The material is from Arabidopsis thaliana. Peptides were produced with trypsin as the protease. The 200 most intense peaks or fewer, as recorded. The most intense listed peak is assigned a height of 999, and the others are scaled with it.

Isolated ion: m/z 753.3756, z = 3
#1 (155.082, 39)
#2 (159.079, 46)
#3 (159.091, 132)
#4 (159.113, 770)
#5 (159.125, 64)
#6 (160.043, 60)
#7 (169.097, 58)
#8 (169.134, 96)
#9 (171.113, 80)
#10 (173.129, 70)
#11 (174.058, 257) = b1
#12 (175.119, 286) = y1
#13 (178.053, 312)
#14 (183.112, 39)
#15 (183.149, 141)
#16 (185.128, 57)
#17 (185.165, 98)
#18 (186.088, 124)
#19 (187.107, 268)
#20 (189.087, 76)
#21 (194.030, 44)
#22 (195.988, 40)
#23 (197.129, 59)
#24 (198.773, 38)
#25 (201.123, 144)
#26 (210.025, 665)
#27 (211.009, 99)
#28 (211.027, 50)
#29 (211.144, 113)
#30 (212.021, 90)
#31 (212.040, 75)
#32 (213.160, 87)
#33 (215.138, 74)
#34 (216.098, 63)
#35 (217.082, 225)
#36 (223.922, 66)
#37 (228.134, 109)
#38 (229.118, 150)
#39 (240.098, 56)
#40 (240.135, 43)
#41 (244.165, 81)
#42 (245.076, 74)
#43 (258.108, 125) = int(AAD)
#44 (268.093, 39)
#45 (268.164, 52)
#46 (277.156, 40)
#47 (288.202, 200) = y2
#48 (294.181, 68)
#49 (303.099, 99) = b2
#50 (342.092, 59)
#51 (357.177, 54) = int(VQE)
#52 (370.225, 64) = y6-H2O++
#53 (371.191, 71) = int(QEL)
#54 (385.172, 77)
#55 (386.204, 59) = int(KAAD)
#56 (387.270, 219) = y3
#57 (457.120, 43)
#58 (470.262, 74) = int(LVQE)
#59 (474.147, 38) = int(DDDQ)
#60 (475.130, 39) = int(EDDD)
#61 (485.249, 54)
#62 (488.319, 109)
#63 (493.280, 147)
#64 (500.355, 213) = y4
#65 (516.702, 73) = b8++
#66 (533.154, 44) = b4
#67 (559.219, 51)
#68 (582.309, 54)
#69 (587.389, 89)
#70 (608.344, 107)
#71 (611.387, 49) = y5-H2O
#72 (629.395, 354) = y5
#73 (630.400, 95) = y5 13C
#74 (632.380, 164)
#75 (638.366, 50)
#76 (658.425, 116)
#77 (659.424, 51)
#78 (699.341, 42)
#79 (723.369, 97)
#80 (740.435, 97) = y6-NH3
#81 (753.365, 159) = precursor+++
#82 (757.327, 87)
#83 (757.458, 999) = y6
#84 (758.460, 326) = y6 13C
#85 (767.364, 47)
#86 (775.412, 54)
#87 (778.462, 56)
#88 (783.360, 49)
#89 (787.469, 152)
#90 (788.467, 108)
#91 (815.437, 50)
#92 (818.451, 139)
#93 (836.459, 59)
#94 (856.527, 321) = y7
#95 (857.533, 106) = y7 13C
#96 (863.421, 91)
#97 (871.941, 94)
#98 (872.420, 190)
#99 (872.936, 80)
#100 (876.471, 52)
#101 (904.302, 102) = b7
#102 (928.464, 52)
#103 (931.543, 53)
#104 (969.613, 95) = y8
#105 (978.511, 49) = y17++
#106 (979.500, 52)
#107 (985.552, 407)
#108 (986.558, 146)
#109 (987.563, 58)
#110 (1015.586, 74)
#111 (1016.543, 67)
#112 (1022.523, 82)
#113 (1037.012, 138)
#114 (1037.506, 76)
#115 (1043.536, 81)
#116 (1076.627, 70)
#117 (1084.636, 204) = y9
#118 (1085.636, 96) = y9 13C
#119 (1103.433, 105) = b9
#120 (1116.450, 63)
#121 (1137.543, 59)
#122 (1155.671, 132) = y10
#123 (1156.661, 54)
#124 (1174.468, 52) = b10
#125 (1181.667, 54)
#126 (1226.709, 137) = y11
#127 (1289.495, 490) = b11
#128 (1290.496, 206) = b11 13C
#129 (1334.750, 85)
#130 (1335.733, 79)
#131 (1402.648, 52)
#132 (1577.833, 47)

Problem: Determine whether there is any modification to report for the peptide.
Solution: Yes, it has acetylation on the N-terminus.

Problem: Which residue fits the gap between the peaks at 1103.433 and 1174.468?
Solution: The match is alanine (A): gap 71.035, residue mass 71.037.

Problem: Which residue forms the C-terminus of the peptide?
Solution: Arginine, R.

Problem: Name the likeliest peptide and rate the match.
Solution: [Acetyl]-MEDDDQQKAADLVQELVLR, probability 90%

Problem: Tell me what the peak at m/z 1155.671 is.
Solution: m/z 1155.671, ion y10, the last 10 residues (ADLVQELVLR), charge 1+.

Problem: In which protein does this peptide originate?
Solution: Gamma-tubulin complex component 3 (GCP3, Q9FG37), residues 1 to 19 (not unique: other genes encoding it, 2).

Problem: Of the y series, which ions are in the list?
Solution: y1, y2, y3, y4, y5, y6, y7, y8, y9, y10, y11 and y17.